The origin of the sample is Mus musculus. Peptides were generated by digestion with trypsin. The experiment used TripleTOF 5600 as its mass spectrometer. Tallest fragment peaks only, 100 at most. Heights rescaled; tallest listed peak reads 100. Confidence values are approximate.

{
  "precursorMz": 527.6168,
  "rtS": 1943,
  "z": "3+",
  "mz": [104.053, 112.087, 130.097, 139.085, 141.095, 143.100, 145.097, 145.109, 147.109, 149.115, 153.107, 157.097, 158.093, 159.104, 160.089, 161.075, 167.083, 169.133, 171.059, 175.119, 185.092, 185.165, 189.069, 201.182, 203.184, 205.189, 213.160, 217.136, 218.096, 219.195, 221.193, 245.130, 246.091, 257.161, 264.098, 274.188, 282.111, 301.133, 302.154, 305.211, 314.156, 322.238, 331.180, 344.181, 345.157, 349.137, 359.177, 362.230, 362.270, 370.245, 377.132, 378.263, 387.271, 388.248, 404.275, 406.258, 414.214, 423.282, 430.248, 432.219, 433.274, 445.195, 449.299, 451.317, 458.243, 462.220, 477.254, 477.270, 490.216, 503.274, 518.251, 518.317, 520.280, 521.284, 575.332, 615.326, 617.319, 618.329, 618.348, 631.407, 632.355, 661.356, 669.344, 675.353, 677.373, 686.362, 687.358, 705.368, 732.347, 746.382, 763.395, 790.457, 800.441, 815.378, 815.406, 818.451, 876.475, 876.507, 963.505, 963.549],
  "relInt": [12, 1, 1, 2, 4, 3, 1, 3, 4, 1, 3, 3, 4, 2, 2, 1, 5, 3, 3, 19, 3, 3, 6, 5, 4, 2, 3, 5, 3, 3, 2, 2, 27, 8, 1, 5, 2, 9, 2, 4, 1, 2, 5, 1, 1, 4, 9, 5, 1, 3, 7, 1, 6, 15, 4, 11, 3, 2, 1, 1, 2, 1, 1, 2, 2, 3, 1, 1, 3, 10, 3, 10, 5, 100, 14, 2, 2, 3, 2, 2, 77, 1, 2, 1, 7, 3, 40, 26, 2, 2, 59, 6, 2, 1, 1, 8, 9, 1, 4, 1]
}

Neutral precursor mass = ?
Neutral mass: 1579.829 Da; formula: (m/z − 1.00728) × 3.

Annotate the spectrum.
175.12 = y1; 274.19 = y2; 387.27 = y3; 518.32 = y4; 575.33 = y5; 632.36 = y6; 763.40 = y7; 876.48 = y8; 963.51 = y9; 406.26 = b1; 521.28 = b2; 618.35 = b3; 705.37 = b4; 818.45 = b5; 158.09 = y1-NH3; 257.16 = y2-NH3; 370.25 = y3-NH3; 615.33 = y6-NH3; 746.38 = y7-NH3; 503.27 = b2-H2O; 687.36 = b4-H2O; 800.44 = b5-H2O; 378.26 = a1; 677.37 = a4; 790.46 = a5; 157.10 = internal PS-CO; 161.08 = internal MG-CO; 167.08 = internal PS-H2O; 185.09 = internal PS; 185.17 = internal IV-CO; 189.07 = internal MG; 213.16 = internal IV; 217.14 = internal IM-CO; 245.13 = internal IM; 246.09 = internal MGG; 302.15 = internal IMG; 359.18 = internal IMGG; 377.13 = internal MGGM; 104.05 = M immonium; 112.09 = R-NH3 immonium; 305.21 = intact tag

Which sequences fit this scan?
[iTRAQ8plex]-TDPSIMGGMIVR, probability 99%

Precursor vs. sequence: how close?
Error in ppm: -5.3 (calculated m/z 527.6196).